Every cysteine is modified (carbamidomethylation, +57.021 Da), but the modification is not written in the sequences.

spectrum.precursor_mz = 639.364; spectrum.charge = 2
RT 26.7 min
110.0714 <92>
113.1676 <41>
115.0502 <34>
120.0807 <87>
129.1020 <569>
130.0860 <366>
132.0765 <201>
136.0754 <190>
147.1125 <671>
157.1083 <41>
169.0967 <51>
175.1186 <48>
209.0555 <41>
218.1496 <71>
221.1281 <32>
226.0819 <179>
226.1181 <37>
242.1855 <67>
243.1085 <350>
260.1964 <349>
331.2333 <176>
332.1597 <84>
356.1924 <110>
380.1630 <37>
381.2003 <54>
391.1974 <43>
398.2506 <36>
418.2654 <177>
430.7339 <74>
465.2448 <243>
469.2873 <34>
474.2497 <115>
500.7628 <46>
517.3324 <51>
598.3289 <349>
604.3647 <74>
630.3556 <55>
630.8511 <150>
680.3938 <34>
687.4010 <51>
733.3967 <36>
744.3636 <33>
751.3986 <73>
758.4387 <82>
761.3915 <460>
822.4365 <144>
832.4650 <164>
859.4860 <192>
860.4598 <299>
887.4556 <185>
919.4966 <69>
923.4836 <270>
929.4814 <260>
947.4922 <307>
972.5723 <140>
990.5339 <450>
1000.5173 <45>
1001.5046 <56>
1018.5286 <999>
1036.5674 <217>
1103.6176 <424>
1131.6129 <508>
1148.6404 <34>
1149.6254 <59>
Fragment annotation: [(147.1125, "y1"), (260.1964, "y2"), (331.2333, "y3"), (418.2654, "y4"), (517.3324, "y5"), (680.3938, "y6"), (398.2506, "b3"), (469.2873, "b4"), (598.3289, "b5"), (761.3915, "b6"), (381.2003, "b6++"), (860.4598, "b7"), (430.7339, "b7++"), (947.4922, "b8"), (474.2497, "b8++"), (1018.5286, "b9"), (1131.6129, "b10"), (129.1020, "y1-H2O"), (130.0860, "y1-NH3"), (242.1855, "y2-H2O"), (744.3636, "b6-NH3"), (929.4814, "b8-H2O"), (465.2448, "b8-H2O++"), (1000.5173, "b9-H2O"), (1001.5046, "b9-NH3"), (500.7628, "b9-H2O++"), (733.3967, "a6"), (832.4650, "a7"), (919.4966, "a8"), (990.5339, "a9"), (1103.6176, "a10"), (630.3556, "prec-H2O++"), (630.8511, "prec-NH3++"), (136.0754, "imm Y")]
Match: RIQAEYVSALK (confidence 99%)
Modifications: none
Elemental formula: C57H96N16O17
Bond coverage: 8 of 10
Source protein: Methylmalonic aciduria type A protein, mitochondrial (MMAA, Q8IVH4)
Neutral mass: 1276.713 Da
Order taken from the database: R1-Q3
Probable second peptide in the scan: NQLTAM[+15.9949]SSVLAK (2+), giving y2 218.1496, b2 243.1085, b3 356.1924, y6 604.3647, y7 751.3986, y8 822.4365, y9 923.4836, y10 1036.5674

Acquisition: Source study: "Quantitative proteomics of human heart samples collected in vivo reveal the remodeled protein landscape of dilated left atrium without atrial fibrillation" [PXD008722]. The sample material stems from Homo sapiens. Recorded for this sample: material: right atrium biopsy; clinical group: mitral valve regurgitation; fraction: 3. Cleavage enzyme: trypsin. Instrument used: Q Exactive. Fragmentation used: HCD.